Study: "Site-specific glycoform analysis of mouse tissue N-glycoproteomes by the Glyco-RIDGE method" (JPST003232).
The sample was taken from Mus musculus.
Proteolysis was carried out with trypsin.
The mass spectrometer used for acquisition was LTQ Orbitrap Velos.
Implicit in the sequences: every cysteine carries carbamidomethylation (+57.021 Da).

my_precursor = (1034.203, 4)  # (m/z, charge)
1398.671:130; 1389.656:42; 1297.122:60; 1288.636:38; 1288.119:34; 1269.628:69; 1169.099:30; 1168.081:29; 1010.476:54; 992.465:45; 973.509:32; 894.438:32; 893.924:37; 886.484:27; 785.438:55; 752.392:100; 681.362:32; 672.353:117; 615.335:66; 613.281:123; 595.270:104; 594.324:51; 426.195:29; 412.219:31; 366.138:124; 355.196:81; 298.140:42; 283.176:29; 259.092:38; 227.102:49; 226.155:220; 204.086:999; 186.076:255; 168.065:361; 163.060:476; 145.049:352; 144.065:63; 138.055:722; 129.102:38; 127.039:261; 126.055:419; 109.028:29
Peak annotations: 138.06 -> oxonium HexNAc fragment | 144.07 -> oxonium HexNAc fragment | 168.07 -> oxonium HexNAc-2H2O | 186.08 -> oxonium HexNAc-H2O | 204.09 -> oxonium HexNAc | 226.16 -> internal PK | 227.10 -> internal EP | 259.09 -> b2 | 283.18 -> internal GPK | 298.14 -> b5-H2O²⁺ | 355.20 -> internal EPK | 366.14 -> oxonium HexHexNAc | 412.22 -> internal GPKE | 426.20 -> internal PEAQ | 594.32 -> internal PKEPAA | 595.27 -> b5-H2O | 613.28 -> b5 | 615.34 -> y5 | 672.35 -> y6 | 785.44 -> y7 | 886.48 -> y8 | 973.51 -> y9 | 992.47 -> b10-H2O | 1010.48 -> b10 | 1168.08 -> y23²⁺ | 1269.63 -> y12-NH3 | 1297.12 -> Y0²⁺ | 1398.67 -> Y1²⁺
What it could be:
#1 EEPKEPAASAPEAQAN[Glycan:HexNAc2Hex7]STLGPKEEL 0.90
Elemental formula: C168H273N31O88 | Explained intensity: 68% | Protein: Protein disulfide-isomerase A2 (Pdia2, D3Z6P0) | Measured neutral mass: 4132.783 Da